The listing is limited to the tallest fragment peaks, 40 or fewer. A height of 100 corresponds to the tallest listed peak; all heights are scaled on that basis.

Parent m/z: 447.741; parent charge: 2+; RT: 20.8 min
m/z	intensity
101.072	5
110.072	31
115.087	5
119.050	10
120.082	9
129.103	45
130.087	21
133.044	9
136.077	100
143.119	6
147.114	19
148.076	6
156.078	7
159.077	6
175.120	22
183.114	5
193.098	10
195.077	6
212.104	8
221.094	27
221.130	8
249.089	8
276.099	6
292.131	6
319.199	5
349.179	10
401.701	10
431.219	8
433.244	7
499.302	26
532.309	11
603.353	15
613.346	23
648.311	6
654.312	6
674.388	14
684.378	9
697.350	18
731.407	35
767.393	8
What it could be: {"YGAAVNTAK": "99%"}
Chemical formula: C39H63N11O13
Intensity explained: 53%
Bond coverage: 7 of 8
Organism: Homo sapiens
Residues the ladder does not order: T7-A8
Fragment annotation: y1 = 147.114, y3 = 319.199, y4 = 433.244, y5 = 532.309, y6 = 603.353, y7 = 674.388, y8 = 731.407, b2 = 221.094, b3 = 292.131, y1-H2O = 129.103, y1-NH3 = 130.087, a2 = 193.098, imm Y = 136.077

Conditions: Organism: Homo sapiens. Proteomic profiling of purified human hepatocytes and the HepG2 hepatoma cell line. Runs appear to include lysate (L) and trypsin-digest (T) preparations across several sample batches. Sample conditions: method: Q Exactive, LC-MS/MS. Fragment ions were generated by HCD.